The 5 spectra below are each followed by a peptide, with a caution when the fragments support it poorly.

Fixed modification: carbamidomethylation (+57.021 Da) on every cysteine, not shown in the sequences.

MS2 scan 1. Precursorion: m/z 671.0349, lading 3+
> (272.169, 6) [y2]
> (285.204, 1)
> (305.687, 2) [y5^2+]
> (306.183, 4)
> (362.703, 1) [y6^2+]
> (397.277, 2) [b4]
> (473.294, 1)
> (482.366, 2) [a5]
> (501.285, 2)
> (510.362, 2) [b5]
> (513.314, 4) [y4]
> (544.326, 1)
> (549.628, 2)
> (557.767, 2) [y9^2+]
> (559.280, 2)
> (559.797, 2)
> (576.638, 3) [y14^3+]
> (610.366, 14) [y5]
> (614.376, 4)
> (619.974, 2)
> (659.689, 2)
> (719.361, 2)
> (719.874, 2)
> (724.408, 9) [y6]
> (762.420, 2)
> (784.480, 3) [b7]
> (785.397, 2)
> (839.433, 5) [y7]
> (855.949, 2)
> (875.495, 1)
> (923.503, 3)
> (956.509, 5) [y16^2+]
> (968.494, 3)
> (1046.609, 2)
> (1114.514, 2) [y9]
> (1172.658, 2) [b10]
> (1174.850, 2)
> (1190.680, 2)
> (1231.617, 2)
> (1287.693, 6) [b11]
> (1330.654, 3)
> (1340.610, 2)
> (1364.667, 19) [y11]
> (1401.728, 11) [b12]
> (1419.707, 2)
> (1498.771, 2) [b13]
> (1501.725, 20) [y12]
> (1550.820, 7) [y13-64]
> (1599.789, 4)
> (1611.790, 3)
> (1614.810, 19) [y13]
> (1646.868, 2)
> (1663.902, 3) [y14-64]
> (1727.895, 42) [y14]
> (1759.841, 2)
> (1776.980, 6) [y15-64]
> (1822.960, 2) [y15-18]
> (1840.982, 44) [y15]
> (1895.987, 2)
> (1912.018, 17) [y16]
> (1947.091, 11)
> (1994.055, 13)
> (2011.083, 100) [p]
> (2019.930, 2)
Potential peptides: {"VAILLHHIM[Oxidation]QDNPQLPR": "99%"}
Elemental formula: C89H147N27O24S | Cleavages seen: 13 of 16 | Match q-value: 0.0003 | Organism: Mus musculus | Residues whose order the peaks leave open: M9-Q10, Q14-L15, P16-R17

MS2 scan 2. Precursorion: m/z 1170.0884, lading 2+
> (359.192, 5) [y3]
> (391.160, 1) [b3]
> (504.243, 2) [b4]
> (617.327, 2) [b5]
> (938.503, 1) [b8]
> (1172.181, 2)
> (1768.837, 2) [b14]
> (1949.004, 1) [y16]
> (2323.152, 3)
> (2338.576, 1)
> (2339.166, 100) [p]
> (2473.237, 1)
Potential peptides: {"NEFLLLHAFYENNYIVPDK": "90%"}
Elemental formula: C111H159N25O31 | Cleavages seen: 6 of 18 | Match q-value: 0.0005 | Organism: Mus musculus | Residues whose order the peaks leave open: N1-F3, L6-A8, F9-Y14, I15-V16, P17-K19

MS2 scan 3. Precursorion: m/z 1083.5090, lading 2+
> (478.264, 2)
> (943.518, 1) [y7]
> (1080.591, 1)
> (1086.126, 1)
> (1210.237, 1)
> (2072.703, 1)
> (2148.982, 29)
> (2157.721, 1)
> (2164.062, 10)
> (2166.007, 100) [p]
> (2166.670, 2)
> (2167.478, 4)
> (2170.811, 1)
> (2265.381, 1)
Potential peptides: {"QEGDGCSFITQLVNHFWK": "60%"}

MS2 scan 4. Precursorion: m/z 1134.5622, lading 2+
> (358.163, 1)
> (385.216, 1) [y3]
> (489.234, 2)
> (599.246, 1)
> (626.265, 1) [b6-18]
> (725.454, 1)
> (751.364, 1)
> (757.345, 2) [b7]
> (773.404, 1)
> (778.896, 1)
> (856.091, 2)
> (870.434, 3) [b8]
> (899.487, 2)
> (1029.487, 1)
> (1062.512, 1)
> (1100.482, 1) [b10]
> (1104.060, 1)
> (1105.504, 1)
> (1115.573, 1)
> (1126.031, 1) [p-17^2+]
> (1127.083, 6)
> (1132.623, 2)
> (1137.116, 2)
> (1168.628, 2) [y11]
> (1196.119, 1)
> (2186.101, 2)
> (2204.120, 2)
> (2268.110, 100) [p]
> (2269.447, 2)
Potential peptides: {"DGPLNM[Oxidation]ILDDGGDLTNLIHTK": "60%"}

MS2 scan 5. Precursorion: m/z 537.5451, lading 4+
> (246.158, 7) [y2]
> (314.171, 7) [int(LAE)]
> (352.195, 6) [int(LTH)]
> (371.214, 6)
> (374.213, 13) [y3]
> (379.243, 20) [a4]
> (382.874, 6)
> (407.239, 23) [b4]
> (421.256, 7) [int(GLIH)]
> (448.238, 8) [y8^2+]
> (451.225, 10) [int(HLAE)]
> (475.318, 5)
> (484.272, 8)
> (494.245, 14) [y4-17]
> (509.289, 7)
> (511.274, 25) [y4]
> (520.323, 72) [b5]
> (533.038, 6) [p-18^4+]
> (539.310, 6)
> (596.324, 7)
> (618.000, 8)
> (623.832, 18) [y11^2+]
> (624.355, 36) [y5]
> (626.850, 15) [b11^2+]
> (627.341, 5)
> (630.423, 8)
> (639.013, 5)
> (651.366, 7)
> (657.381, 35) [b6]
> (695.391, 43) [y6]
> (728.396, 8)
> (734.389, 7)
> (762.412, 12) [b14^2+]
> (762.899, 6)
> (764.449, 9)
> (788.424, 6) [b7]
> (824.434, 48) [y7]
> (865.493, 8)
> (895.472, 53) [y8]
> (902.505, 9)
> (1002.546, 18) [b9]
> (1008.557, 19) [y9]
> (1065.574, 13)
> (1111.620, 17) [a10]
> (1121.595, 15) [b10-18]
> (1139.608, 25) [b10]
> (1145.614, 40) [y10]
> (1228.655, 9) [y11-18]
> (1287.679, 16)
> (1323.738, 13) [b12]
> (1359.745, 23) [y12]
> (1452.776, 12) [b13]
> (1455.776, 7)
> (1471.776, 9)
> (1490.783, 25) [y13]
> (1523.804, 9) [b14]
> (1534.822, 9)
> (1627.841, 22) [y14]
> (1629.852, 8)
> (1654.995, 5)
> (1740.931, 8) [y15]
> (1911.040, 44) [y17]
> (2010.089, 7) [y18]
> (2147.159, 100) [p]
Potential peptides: {"HVGLIHMLTHLAEALHQAR": "99%"}
Elemental formula: C95H155N31O24S | Cleavages seen: 16 of 18 | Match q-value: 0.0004 | Organism: Mus musculus | Residues whose order the peaks leave open: G3-L4, A18-R19

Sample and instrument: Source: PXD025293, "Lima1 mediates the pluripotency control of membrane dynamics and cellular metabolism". Source organism: Mus musculus. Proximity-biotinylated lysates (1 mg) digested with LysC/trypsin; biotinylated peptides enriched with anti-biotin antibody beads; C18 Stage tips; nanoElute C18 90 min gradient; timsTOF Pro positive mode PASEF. Digestion of the proteins employed trypsin. The experiment used timsTOF Pro as its mass spectrometer. These are deconvoluted peaks, so an ion of higher charge, the precursor included, can appear at its 1+ m/z.